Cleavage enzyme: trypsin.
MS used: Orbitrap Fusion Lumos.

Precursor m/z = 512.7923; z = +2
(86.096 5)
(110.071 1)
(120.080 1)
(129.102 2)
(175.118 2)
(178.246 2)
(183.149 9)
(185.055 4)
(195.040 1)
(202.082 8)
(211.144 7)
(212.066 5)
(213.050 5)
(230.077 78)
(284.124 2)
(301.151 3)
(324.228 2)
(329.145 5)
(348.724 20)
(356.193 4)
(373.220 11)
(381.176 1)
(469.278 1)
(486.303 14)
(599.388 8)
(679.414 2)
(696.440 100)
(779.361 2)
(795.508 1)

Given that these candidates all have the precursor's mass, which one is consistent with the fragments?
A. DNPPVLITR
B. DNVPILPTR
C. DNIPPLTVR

Answer: B (DNVPILPTR). The b and y ions that match come to 3 for A, 9 for B and 3 for C.

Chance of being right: 99%
Identified fragments: immonium L/I (86.096); y(1) (175.118); int. PI-28 (183.149); a(2) (202.082); int. PI (211.144); b(2)-18 (212.066); b(2)-17 (213.050); b(2) (230.077); a(3) (301.151); int. PIL (324.228); b(3) (329.145); y(6)^2 (348.724); y(3)-17 (356.193); y(3) (373.220); y(4)-17 (469.278); y(4) (486.303); y(5) (599.388); y(6)-17 (679.414); y(6) (696.440); y(7) (795.508)